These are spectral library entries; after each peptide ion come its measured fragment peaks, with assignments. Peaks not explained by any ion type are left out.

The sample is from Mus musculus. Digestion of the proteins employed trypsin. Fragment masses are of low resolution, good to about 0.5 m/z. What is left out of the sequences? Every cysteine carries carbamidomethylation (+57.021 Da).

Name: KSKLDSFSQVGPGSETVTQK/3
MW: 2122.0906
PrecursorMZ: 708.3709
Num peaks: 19
216.12 35 b2
376.27 39 y3
473.95 72 y9(2+) or b14(3+)
502.60 43 y10(2+)
511.25 43 b9(2+)
572.30 28 b5
576.29 39 y5
580.59 28 b11-H2O(2+)
636.80 32 y18(3+)
806.50 30 b7
849.44 61 y8
850.57 36 y8+i
875.48 31 b8-H2O
893.46 35 b8
946.48 68 y9
947.54 52 y9+i
1003.56 100 y10 or b9-H2O
1021.52 32 b9
1102.60 29 y11
Conf.: 99%

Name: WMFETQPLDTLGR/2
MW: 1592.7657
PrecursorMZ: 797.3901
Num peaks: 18
175.10 15 y1
232.13 13 y2
290.17 40 a2
318.16 25 b2
446.28 43 y4
465.17 11 b3
561.29 15 y5
771.50 100 y7
772.54 37 y7+i
882.44 18 y8-NH3
899.49 12 y8
1000.61 39 y9
1001.56 24 y9+i
1129.62 30 y10
1130.61 21 y10+i
1276.68 67 y11
1277.72 36 y11+i
1407.71 14 y12
Conf.: 99%